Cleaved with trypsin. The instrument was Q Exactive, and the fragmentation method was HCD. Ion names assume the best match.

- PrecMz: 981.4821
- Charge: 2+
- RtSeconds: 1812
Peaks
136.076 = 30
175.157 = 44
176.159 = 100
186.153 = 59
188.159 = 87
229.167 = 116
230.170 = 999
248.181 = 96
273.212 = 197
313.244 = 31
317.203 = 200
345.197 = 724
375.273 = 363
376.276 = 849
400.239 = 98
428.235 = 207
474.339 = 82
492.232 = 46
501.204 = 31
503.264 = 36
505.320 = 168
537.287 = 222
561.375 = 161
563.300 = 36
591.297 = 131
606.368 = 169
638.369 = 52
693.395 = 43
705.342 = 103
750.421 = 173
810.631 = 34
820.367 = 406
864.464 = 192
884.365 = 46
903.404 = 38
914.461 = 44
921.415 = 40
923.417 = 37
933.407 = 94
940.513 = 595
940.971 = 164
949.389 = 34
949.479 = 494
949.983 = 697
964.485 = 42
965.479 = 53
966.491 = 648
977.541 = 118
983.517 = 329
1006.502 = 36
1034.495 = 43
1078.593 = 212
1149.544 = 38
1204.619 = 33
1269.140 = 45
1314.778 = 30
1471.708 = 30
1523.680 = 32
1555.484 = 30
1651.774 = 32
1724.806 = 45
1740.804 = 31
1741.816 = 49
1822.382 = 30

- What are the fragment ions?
  376.276  y1
505.320  y2
606.368  y3
693.395  y4
750.421  y5
864.464  y6
977.541  y7
1078.593  y8
345.197  b1
492.232  b2
884.365  b5
428.235  b2-CH4SO
591.297  b3-CH4SO
705.342  b4-CH4SO
820.367  b5-CH4SO
921.415  b6-CH4SO
1034.495  b7-CH4SO
317.203  a1
949.479  p-CH4SO^2
136.076  Y immonium
230.170  whole tag
949.983  p-CH4SO^2 iso1

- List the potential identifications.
  [+229.1629]-DM[+15.9949]YNDTLNGSTEK[+229.1629] (very high, 99%)

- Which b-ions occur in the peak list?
  b1, b2 and b5.

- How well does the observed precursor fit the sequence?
  Against the calculated m/z of 981.4800, the error is +2.2 ppm.

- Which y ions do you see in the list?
  y1, y2, y3, y4, y5, y6, y7 and y8.

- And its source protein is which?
  KH domain-containing RNA-binding protein QKI (Qki, Q9QYS9), residues 55 to 67.